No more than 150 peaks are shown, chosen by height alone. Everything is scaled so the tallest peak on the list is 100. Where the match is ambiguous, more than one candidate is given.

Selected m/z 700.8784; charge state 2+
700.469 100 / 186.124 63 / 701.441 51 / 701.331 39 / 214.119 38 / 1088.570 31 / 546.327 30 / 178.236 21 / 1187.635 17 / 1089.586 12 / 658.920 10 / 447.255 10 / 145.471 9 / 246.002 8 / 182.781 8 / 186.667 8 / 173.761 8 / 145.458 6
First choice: NVVNNNTVVQTAK
How sure: very likely
Modifications: none
Calculated mass: 1399.7419 Da
Share of listed intensity explained: 40%
Cleavages seen: 4 of 12
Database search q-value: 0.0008
Protein: Arf-GAP domain and FG repeat-containing protein 1 isoform X1 (LOC113493209, A0A7E5VF19)
Organism: Trichoplusia ni
Residues whose order the peaks leave open: N1-V2, N4-V8, Q10-K13
Assignments:
186.124,a2
214.119,b2
447.255,y4
546.327,y5
1088.570,y10
1187.635,y11

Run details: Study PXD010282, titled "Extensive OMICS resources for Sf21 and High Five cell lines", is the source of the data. The study's record names Spodoptera frugiperda and Trichoplusia ni. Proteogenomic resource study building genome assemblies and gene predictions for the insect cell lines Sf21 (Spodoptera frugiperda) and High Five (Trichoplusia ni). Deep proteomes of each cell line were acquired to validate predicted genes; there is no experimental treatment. Sample details: strain: High Five; material: cells; extract: tryptic peptides, high pH reversed-phase prefractionated; method: MaxQuant Andromeda peak list, HCD FTMS. The digest was prepared with trypsin. The peak lists were processed by MaxQuant, which moves fragments of known charge to their 1+ m/z.